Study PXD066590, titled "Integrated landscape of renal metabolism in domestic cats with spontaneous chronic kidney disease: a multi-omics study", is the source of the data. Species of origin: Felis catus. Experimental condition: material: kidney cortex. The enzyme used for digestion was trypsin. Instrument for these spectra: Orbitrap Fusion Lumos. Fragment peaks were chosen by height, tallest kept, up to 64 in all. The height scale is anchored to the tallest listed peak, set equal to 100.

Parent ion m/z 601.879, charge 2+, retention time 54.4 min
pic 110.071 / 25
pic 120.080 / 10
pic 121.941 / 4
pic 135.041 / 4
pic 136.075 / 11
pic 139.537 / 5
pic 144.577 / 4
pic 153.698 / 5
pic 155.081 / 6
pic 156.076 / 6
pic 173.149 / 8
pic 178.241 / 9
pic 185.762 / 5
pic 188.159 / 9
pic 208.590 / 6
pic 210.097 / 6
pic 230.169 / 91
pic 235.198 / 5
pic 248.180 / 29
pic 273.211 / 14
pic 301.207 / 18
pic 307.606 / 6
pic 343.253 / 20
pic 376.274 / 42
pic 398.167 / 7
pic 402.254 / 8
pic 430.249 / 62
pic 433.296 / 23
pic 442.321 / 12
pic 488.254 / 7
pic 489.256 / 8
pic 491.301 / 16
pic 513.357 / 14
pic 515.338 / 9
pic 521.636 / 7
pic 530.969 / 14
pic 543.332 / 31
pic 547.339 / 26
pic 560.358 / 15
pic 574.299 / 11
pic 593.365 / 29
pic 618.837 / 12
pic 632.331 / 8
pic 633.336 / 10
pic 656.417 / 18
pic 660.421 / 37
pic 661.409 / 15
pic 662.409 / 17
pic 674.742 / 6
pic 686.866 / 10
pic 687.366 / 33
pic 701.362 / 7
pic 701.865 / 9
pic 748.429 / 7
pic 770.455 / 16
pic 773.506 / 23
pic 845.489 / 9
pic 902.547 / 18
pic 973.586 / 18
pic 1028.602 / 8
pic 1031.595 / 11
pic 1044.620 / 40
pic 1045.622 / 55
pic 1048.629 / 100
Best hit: [TMT6plex]-AEILNGK[TMT6plex]
Estimated probability: 0.99
Bond coverage: 6 of 6; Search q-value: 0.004; Source protein: C-1-tetrahydrofolate synthase, cytoplasmic (MTHFD1, A0ABI8A560); Location: 4-10; Species: Felis catus; Measured neutral mass: 1201.743 Da; Cleavage: one end was not made by the enzyme; Residues the ladder does not order: none
Fragment matches: 376.274 y1; 433.296 y2; 547.339 y3; 660.421 y4; 773.506 y5; 902.547 y6; 301.207 b1; 430.249 b2; 543.332 b3; 656.417 b4; 770.455 b5; 273.211 a1; 402.254 a2; 515.338 a3; 593.365 precursor-NH3(2+); 230.169 whole tag